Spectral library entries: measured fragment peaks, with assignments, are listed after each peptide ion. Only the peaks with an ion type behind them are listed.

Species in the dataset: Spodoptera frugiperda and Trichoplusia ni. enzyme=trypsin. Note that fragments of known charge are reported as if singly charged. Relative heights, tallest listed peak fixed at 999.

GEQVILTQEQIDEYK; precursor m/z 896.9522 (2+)
(1379.703;627) "y11",
(1266.641;765) "y10",
(1153.536;490) "y9",
(1052.506;131) "y8",
(924.436;134) "y7",
(690.369;111) "y11++",
(554.250;124) "y4",
(414.201;499) "b4",
(386.203;134) "a4",
(315.130;999) "b3",
(310.172;139) "y2",
(187.072;135) "b2"
Est. probability: 99%